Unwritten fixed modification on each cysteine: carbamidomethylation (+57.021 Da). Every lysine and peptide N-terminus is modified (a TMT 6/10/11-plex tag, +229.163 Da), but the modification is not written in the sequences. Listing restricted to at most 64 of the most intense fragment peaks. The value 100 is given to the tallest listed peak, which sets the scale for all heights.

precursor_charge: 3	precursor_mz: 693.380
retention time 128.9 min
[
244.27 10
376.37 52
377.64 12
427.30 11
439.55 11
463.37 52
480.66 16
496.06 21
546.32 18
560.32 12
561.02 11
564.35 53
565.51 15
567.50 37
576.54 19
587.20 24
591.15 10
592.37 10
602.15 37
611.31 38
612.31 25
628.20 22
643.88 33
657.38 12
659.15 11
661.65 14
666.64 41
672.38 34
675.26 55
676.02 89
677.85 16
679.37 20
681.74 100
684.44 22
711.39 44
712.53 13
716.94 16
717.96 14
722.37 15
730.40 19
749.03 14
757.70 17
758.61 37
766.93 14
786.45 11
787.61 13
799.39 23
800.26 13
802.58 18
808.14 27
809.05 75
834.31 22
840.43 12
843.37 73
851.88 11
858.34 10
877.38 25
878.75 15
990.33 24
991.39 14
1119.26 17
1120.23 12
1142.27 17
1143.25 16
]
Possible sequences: {"LTSQAFIETM[+15.9949]FTSK": 0.99}
Elemental formula: C88[13C]8H154N18[15N]2O28S
Share of listed intensity explained: 32%
Bond coverage: 9 of 13
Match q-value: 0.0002
Protein match: Xaa-Pro aminopeptidase 3 (XPNPEP3, Q9NQH7)
Position in protein: 261-274
Taxon: Homo sapiens
Observed mass: 2077.118 Da
Order not shown by the fragments: L1-A5
Labelled peaks: y1 at 376.37, y2 at 463.37, y3 at 564.35, y4 at 711.39, y5 at 858.34, b5 at 730.40, b6 at 877.38, b7 2+ at 496.06, b8 2+ at 560.32, b9 2+ at 611.31, b10 2+ at 684.44, b13 2+ at 851.88, y3-H2O at 546.32, y5-H2O at 840.43, b9-H2O 2+ at 602.15, b11-H2O 2+ at 749.03, y9 2+ or b10-H2O 2+ at 675.26, y3 isotope at 565.51, y4 isotope at 712.53

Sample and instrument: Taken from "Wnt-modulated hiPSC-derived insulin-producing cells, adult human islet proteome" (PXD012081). Taxonomy: Homo sapiens. Sample details: run type: fraction series; material: hiPSC-derived pancreatic endocrine cells and adult pancreatic islets (mixed in TMT pool); extract: basic pH reversed-phase peptide fraction. The digestion used trypsin. Fragmentation by CID; spectra measured on Orbitrap Fusion. The fragment scans are low resolution (about ±0.5 m/z).